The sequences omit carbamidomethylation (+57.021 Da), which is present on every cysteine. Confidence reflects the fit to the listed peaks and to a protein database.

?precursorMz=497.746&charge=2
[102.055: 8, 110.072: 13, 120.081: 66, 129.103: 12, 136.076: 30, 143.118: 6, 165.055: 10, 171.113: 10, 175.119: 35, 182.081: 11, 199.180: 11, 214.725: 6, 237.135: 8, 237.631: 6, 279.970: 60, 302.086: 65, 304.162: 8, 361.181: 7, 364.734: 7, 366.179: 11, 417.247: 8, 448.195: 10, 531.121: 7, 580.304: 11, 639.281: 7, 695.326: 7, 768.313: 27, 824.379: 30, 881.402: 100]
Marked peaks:
881.402: y7
175.119: y1
136.076: imm Y
824.379: y6
580.304: y4
171.113: b2
417.247: y3
304.162: y2
102.055: imm E
143.118: a2
Likeliest peptide: LGEDYLER
Posterior probability: 0.99
Could also be: none
Molecular formula: C43H67N11O16
Theoretical neutral mass: 993.4767 Da
Share of listed intensity explained: 41%
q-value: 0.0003
Neutral mass: 993.477 Da
Stretches of unproven order: E3-D4

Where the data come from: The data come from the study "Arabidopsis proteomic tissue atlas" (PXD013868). Source organism: Arabidopsis thaliana. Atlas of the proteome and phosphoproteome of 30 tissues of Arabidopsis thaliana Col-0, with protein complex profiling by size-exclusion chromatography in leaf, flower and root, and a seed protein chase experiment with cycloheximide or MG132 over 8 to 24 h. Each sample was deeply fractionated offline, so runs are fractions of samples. Recorded for this sample: strain: Columbia-0; genotype: wild type. Enzymatic digestion was performed using trypsin. Run on Q Exactive HF, fragmented with HCD.